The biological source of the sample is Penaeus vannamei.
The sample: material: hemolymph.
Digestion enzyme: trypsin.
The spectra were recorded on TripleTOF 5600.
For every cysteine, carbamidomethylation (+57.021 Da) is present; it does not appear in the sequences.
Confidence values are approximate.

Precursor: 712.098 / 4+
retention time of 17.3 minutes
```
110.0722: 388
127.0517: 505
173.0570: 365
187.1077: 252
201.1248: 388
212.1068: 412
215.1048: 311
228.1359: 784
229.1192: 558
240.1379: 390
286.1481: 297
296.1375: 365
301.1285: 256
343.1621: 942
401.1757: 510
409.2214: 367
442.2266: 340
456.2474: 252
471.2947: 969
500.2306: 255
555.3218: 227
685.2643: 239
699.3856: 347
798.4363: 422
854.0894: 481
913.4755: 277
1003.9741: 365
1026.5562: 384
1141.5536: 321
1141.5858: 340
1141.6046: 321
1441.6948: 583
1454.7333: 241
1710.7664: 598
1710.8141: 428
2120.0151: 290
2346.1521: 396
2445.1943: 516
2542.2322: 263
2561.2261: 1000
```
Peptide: GDLDVQVIGHTPGDYHDLDVNNPNIK (prob. 0.90)
Chemical formula: C123H189N35O43
Share of listed intensity explained: 49%
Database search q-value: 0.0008
Protein: Down syndrome cell adhesion molecule (C7M84_000328, A0A423TWR9)
Protein positions: 131-156
Species: Penaeus vannamei
Residues the ladder does not order: G1-D2, Q6-T11, P12-D14, Y15-H16, P23-K26
Ion assignments:
* 471.2947 = y4
* 699.3856 = y6
* 798.4363 = y7
* 913.4755 = y8
* 1026.5562 = y9
* 1141.5858 = y10
* 1441.6948 = y12
* 1710.8141 = y15
* 2346.1521 = y21
* 2445.1943 = y22
* 854.0894 = y23(3+)
* 173.0570 = b2
* 500.2306 = b5
* 2542.2322 = y23-H2O
* 296.1375 = int GHT
* 343.1621 = int DVQ
* 409.2214 = int IGHT
* 456.2474 = int LDVQ
* 110.0722 = imm. H